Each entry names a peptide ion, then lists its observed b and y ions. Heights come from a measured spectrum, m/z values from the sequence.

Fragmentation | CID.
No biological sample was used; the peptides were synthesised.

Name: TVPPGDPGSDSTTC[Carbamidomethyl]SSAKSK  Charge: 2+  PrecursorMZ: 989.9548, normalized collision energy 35
- 567.277[1] (b6)
- 586.267[1] (y11(2+))
- 658.293[1] (y13(2+))
- 706.820[2] (y14(2+))
- 792.844[1] (y16(2+))
- 889.897[100] (y18(2+))
- 1056.499[2] (y10)
- 1412.632[16] (y14)

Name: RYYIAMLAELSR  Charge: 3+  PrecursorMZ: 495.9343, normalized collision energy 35
- 175.119[4] (y1)
- 252.642[2] (y4(2+))
- 262.151[18] (y2)
- 288.161[6] (y5(2+))
- 334.182[3] (b5(2+))
- 344.703[14] (y6(2+))
- 375.235[20] (y3)
- 399.702[12] (b6(2+))
- 410.223[11] (y7(2+))
- 445.742[4] (y8(2+))
- 456.244[100] (b7(2+))
- 483.235[4] (b3)
- 504.278[34] (y4)
- 556.284[28] (b9(2+))
- 575.315[46] (y5)
- 596.319[4] (b4)
- 612.826[41] (b10(2+))
- 656.342[22] (b11(2+))
- 667.356[16] (b5)
- 688.399[12] (y6)
- 798.397[24] (b6)
- 819.439[3] (y7)
- 911.481[6] (b7)
- 1111.560[2] (b9)

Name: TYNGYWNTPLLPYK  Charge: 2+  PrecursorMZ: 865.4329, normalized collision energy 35
- 310.176[4] (y2)
- 379.161[2] (b3)
- 407.229[100] (y3)
- 436.183[1] (b4)
- 520.313[16] (y4)
- 599.246[9] (b5)
- 633.397[1] (y5)
- 676.356[1] (y11(2+))
- 730.450[54] (y6)
- 733.377[34] (y12(2+))
- 785.325[6] (b6)
- 814.909[3] (y13(2+))
- 831.497[23] (y7)
- 899.368[6] (b7)
- 945.540[25] (y8)
- 1000.416[16] (b8)
- 1131.620[45] (y9)
- 1210.553[6] (b10)
- 1294.683[7] (y10)
- 1323.637[70] (b11)
- 1351.704[14] (y11)
- 1465.747[8] (y12)
- 1583.753[5] (b13)

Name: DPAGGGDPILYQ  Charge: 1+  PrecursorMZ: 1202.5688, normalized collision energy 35
- 423.224[1] (y3)
- 455.188[10] (b6)
- 570.215[5] (b7)
- 633.361[18] (y5)
- 780.352[21] (b9)
- 805.409[1] (y7)
- 862.430[2] (y8)
- 893.436[42] (b10)
- 919.452[9] (y9)
- 990.489[5] (y10)
- 1056.500[100] (b11)
- 1087.542[4] (y11)

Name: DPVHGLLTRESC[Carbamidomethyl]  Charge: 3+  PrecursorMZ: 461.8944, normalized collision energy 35
- 179.048[31] (y1)
- 213.087[3] (b2)
- 266.081[6] (y2)
- 310.164[22] (b6(2+))
- 312.155[3] (b3)
- 326.640[15] (y5(2+))
- 366.706[100] (b7(2+))
- 383.182[21] (y6(2+))
- 395.123[4] (y3)
- 417.229[81] (b8(2+))
- 439.724[2] (y7(2+))
- 449.214[6] (b4)
- 495.280[12] (b9(2+))
- 506.236[2] (b5)
- 536.764[10] (y9(2+))
- 551.224[22] (y4)
- 559.801[27] (b10(2+))
- 586.298[20] (y10(2+))
- 603.317[49] (b11(2+))
- 619.320[26] (b6)
- 634.824[4] (y11(2+))
- 652.272[66] (y5)
- 732.404[13] (b7)
- 765.356[15] (y6)

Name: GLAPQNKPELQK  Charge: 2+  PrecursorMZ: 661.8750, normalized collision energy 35
- 242.150[1] (b3)
- 275.171[1] (y2)
- 388.255[3] (y3)
- 468.251[9] (b9(2+))
- 492.777[1] (y8(2+))
- 541.304[100] (y9(2+))
- 576.822[26] (y10(2+))
- 614.351[13] (y5)
- 709.399[2] (b7)
- 742.446[3] (y6)
- 856.489[6] (y7)
- 935.495[8] (b9)
- 1048.579[5] (b10)
- 1081.600[12] (y9)
- 1176.637[4] (b11)

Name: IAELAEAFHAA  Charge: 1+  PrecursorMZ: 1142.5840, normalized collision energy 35
- 427.255[1] (b4)
- 445.219[4] (y4)
- 516.257[4] (y5)
- 627.335[4] (b6)
- 645.299[7] (y6)
- 698.372[8] (b7)
- 716.336[6] (y7)
- 829.420[7] (y8)
- 845.440[19] (b8)
- 958.463[3] (y9)
- 982.499[66] (b9)
- 1053.536[100] (b10)

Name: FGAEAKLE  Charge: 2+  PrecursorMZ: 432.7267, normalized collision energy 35
- 148.060[15] (y1)
- 205.097[83] (b2)
- 261.145[14] (y2)
- 276.134[38] (b3)
- 295.163[2] (y5(2+))
- 330.682[23] (y6(2+))
- 359.200[8] (b7(2+))
- 389.239[23] (y3)
- 405.177[47] (b4)
- 460.277[88] (y4)
- 476.214[10] (b5)
- 589.319[81] (y5)
- 604.309[11] (b6)
- 660.356[100] (y6)
- 717.378[91] (y7)

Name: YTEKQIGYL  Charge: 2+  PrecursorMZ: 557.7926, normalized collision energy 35
- 265.118[17] (b2)
- 295.165[16] (y2)
- 352.187[20] (y3)
- 394.161[3] (b3)
- 410.714[3] (b7(2+))
- 425.737[30] (y7(2+))
- 465.271[11] (y4)
- 476.261[3] (y8(2+))
- 492.245[100] (b8(2+))
- 522.256[4] (b4)
- 593.329[3] (y5)
- 650.314[11] (b5)
- 721.424[13] (y6)
- 763.398[55] (b6)
- 820.420[34] (b7)
- 850.467[46] (y7)
- 951.515[5] (y8)
- 983.483[34] (b8)

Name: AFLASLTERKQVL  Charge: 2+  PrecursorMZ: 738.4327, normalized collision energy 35
- 219.113[3] (b2)
- 332.197[11] (b3)
- 359.229[5] (y3)
- 386.737[1] (y6(2+))
- 403.234[4] (b4)
- 437.261[3] (y7(2+))
- 487.324[5] (y4)
- 490.266[6] (b5)
- 537.319[11] (y9(2+))
- 559.322[5] (b10(2+))
- 572.838[20] (y10(2+))
- 603.350[13] (b6)
- 623.351[47] (b11(2+))
- 629.380[26] (y11(2+))
- 643.425[19] (y5)
- 672.885[100] (b12(2+))
- 702.914[10] (y12(2+))
- 704.398[3] (b7)
- 772.468[7] (y6)
- 833.440[4] (b8)
- 873.515[26] (y7)
- 986.599[11] (y8)
- 989.541[12] (b9)
- 1073.631[18] (y9)
- 1117.636[22] (b10)
- 1144.668[9] (y10)
- 1257.753[9] (y11)